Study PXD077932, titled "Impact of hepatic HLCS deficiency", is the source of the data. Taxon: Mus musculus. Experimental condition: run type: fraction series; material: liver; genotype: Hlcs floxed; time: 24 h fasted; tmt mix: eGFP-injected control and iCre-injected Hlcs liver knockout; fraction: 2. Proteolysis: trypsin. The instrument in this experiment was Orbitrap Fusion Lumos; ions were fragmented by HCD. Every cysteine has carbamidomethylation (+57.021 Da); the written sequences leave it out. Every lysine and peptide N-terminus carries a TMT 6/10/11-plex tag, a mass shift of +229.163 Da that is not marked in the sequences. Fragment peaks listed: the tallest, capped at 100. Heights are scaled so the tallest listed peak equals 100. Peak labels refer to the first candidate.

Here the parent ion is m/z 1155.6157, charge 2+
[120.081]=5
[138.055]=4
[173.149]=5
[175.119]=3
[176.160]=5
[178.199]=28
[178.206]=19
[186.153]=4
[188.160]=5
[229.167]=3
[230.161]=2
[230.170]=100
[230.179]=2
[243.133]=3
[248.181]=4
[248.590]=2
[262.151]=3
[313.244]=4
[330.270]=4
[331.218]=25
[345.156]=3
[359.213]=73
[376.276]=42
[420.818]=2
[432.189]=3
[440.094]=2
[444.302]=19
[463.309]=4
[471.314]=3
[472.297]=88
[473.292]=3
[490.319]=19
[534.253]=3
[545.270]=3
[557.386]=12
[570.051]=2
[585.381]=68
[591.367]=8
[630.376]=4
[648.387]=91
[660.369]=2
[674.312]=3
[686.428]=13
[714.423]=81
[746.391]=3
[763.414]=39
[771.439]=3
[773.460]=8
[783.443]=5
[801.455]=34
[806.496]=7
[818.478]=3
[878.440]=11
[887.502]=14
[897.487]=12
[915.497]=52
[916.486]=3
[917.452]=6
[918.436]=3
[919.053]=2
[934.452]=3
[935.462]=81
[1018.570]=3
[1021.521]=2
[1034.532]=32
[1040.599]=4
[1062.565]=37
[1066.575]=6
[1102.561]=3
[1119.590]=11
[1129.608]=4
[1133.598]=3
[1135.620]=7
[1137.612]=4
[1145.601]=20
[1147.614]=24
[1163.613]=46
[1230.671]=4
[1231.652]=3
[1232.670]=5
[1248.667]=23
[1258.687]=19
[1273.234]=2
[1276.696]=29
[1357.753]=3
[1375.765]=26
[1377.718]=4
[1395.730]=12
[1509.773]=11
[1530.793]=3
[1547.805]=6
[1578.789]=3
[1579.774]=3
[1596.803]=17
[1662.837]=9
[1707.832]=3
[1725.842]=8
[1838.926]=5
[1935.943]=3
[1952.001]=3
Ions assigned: 120.081 [Imm-F]; 230.170 [intact tag]; 243.133 [int. LE]; 331.218 [a1]; 359.213 [b1]; 376.276 [y1]; 444.302 [a2]; 472.297 [b2]; 473.292 [y2-NH3]; 490.319 [y2]; 557.386 [a3]; 585.381 [b3]; 591.367 [y3]; 630.376 [y4-H2O]; 648.387 [y4]; 686.428 [a4]; 714.423 [b4]; 746.391 [y5-NH3]; 763.414 [y5]; 773.460 [a5]; 783.443 [b5-H2O]; 801.455 [b5]; 878.440 [y6]; 887.502 [a6]; 897.487 [b6-H2O]; 915.497 [b6]; 917.452 [y7-H2O]; 918.436 [y7-NH3]; 935.462 [y7]; 1034.532 [y8]; 1062.565 [b7]; 1129.608 [y9-H2O]; 1135.620 [a8]; 1145.601 [b8-H2O]; 1147.614 [y9]; 1163.613 [b8]; 1248.667 [y10]; 1258.687 [b9-H2O]; 1276.696 [b9]; 1357.753 [b10-H2O]; 1375.765 [b10]; 1377.718 [y11-H2O]; 1395.730 [y11]; 1509.773 [y12]; 1530.793 [b12-NH3]; 1547.805 [b12]; 1578.789 [y13-H2O]; 1579.774 [y13-NH3]; 1596.803 [y13]; 1662.837 [b13]; 1707.832 [y14-H2O]; 1725.842 [y14]; 1838.926 [y15]; 1952.001 [y16]
Peptide call: ELLESNFTLVGDDGTNK
Reliability: confident
Molecular formula: C95[13C]8H166N22[15N]2O35
Error: +0.5 ppm
Protein match: PAT complex subunit CCDC47 (Ccdc47, Q9D024)
Neutral mass: 2309.217 Da
Residues whose order the peaks leave open: none